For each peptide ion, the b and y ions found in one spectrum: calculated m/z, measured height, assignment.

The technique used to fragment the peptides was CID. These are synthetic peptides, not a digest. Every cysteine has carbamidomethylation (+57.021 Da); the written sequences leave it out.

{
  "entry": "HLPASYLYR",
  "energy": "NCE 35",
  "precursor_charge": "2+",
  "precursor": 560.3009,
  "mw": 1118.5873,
  "mz_array": [175.119, 251.150, 338.182, 348.203, 351.184, 419.240, 435.229, 451.266, 473.245, 491.771, 506.272, 614.330, 669.336, 701.362, 772.399, 782.420, 869.452, 945.483, 982.536],
  "intensity_array": [1, 362, 2, 1, 1, 3, 15, 3, 1, 33, 2, 4, 2, 6, 5, 2, 1000, 4, 23],
  "ann": ["y1+", "b2+", "y2+", "b3+", "y5++", "b4+", "y7++", "y3+", "b8++", "y8++", "b5+", "y4+", "b6+", "y5+", "y6+", "b7+", "y7+", "b8+", "y8+"]
}

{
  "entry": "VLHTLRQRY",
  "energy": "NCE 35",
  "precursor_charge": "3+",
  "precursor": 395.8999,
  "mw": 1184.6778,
  "mz_array": [182.081, 213.160, 282.679, 311.675, 338.182, 350.219, 360.729, 368.217, 418.741, 451.266, 466.241, 487.270, 543.812, 564.350, 622.342, 720.452, 836.474],
  "intensity_array": [2, 73, 1, 4, 2, 30, 5, 13, 148, 3, 3, 1000, 174, 1, 1, 1, 1],
  "ann": ["y1+", "b2+", "b5++", "y4++", "y2+", "b3+", "b6++", "y5++", "y6++", "b4+", "y3+", "y7++", "y8++", "b5+", "y4+", "b6+", "y6+"]
}

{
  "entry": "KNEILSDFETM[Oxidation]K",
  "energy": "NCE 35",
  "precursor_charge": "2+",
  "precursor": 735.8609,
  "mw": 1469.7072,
  "mz_array": [243.145, 294.148, 343.198, 372.188, 393.671, 395.196, 437.187, 474.245, 485.272, 524.238, 538.767, 589.290, 598.356, 662.808, 671.307, 685.388, 786.334, 800.415, 873.366, 947.483, 986.450, 1076.526, 1099.534, 1177.573, 1228.577, 1324.609, 1342.620],
  "intensity_array": [66, 57, 2, 72, 4, 211, 3, 6, 216, 112, 47, 46, 431, 17, 904, 139, 268, 781, 1000, 114, 976, 561, 389, 141, 292, 173, 894],
  "ann": ["b2+", "y2+", "b6++", "b3+", "y6++", "y3+", "y7++", "b8++", "b4+", "y4+", "b9++", "b10++", "b5+", "b11++", "y5+", "b6+", "y6+", "b7+", "y7+", "b8+", "y8+", "b9+", "y9+", "b10+", "y10+", "b11+", "y11+"]
}

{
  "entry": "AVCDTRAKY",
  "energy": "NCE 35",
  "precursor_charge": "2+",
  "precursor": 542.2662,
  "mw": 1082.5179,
  "mz_array": [171.113, 182.081, 269.161, 310.176, 319.685, 331.143, 352.163, 377.198, 381.213, 387.682, 446.170, 451.729, 457.213, 506.748, 537.314, 547.218, 638.362, 703.319, 753.389, 774.356, 902.451, 913.420, 1012.488],
  "intensity_array": [63, 21, 1, 29, 9, 76, 1, 6, 32, 5, 74, 209, 1000, 115, 19, 2, 208, 74, 189, 121, 51, 333, 1],
  "ann": ["b2+", "y1+", "y4++", "y2+", "y5++", "b3+", "b6++", "y6++", "y3+", "b7++", "b4+", "b8++", "y7++", "y8++", "y4+", "b5+", "y5+", "b6+", "y6+", "b7+", "b8+", "y7+", "y8+"]
}

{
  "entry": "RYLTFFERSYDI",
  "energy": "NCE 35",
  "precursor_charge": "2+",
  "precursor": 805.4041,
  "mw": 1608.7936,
  "mz_array": [247.129, 320.172, 410.192, 433.256, 465.222, 479.245, 497.224, 534.303, 557.296, 589.280, 600.812, 645.822, 653.325, 681.372, 682.343, 727.354, 739.857, 782.368, 828.440, 929.436, 957.483, 1076.505, 1113.584, 1177.552, 1290.636, 1363.679, 1453.700, 1478.706],
  "intensity_array": [1, 7, 1, 17, 2, 1, 2, 12, 66, 2, 34, 2, 83, 29, 71, 23, 1000, 17, 36, 27, 128, 15, 1, 24, 20, 1, 35, 1],
  "ann": ["y2+", "b2+", "y3+", "b3+", "y7++", "b7++", "y4+", "b4+", "b8++", "y9++", "b9++", "y10++", "y5+", "b5+", "b10++", "y11++", "b11++", "y6+", "b6+", "y7+", "b7+", "y8+", "b8+", "y9+", "y10+", "b10+", "y11+", "b11+"]
}

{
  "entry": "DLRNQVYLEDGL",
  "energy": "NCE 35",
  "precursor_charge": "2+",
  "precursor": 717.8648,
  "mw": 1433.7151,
  "mz_array": [229.118, 304.150, 363.698, 385.219, 433.193, 445.230, 499.262, 501.772, 546.277, 566.293, 603.809, 623.807, 627.321, 652.318, 709.340, 726.389, 808.409, 889.453, 936.467, 1002.537, 1050.510, 1131.579, 1206.611, 1246.606, 1303.628, 1319.695],
  "intensity_array": [34, 107, 7, 88, 211, 26, 63, 72, 414, 178, 143, 334, 198, 1000, 885, 700, 121, 698, 46, 650, 68, 378, 22, 54, 28, 1],
  "ann": ["b2+", "y3+", "b6++", "b3+", "y4+", "b7++", "b4+", "b8++", "y5+", "b9++", "y10++", "b10++", "b5+", "b11++", "y6+", "b6+", "y7+", "b7+", "y8+", "b8+", "y9+", "b9+", "y10+", "b10+", "b11+", "y11+"]
}

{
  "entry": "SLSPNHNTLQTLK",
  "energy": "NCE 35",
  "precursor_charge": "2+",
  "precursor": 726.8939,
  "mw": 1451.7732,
  "mz_array": [260.197, 288.155, 318.659, 352.221, 361.245, 385.208, 409.243, 426.204, 477.772, 482.746, 489.303, 499.251, 534.793, 546.775, 583.320, 597.299, 602.387, 626.836, 636.310, 653.841, 683.378, 703.435, 750.353, 817.478, 851.401, 954.537, 964.485, 1068.580, 1092.543, 1165.632, 1193.591, 1252.664, 1306.675],
  "intensity_array": [26, 20, 1, 2, 76, 8, 2, 4, 137, 18, 54, 9, 65, 14, 1000, 26, 48, 938, 69, 17, 31, 92, 28, 214, 25, 196, 82, 47, 89, 164, 45, 41, 71],
  "ann": ["y2+", "b3+", "b6++", "y6++", "y3+", "b4+", "y7++", "b8++", "y8++", "b9++", "y4+", "b5+", "y9++", "b10++", "y10++", "b11++", "y5+", "y11++", "b6+", "b12++", "y12++", "y6+", "b7+", "y7+", "b8+", "y8+", "b9+", "y9+", "b10+", "y10+", "b11+", "y11+", "b12+"]
}

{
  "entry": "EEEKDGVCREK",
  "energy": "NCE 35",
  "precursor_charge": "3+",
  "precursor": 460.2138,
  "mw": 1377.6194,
  "mz_array": [138.581, 147.113, 259.092, 296.647, 374.692, 388.135, 432.206, 432.257, 496.253, 516.230, 552.243, 560.774, 592.287, 625.296, 631.257, 748.377, 787.347],
  "intensity_array": [14, 39, 51, 78, 1000, 95, 125, 125, 223, 123, 213, 242, 73, 35, 144, 12, 33],
  "ann": ["y2++", "y1+", "b2+", "y4++", "y6++", "b3+", "y7++", "y3+", "y8++", "b4+", "b9++", "y9++", "y4+", "y10++", "b5+", "y6+", "b7+"]
}

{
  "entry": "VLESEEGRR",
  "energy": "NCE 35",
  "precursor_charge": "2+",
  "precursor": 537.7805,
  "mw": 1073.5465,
  "mz_array": [175.119, 213.160, 259.146, 331.220, 342.202, 367.183, 388.242, 429.234, 431.704, 450.725, 488.246, 517.284, 558.277, 646.327, 687.320, 733.359, 744.341, 862.401, 900.442, 975.485],
  "intensity_array": [183, 226, 96, 20, 49, 1000, 280, 23, 208, 4, 243, 315, 56, 25, 53, 109, 6, 104, 356, 15],
  "ann": ["y1+", "b2+", "y4++", "y2+", "b3+", "y6++", "y3+", "b4+", "y7++", "b8++", "y8++", "y4+", "b5+", "y5+", "b6+", "y6+", "b7+", "y7+", "b8+", "y8+"]
}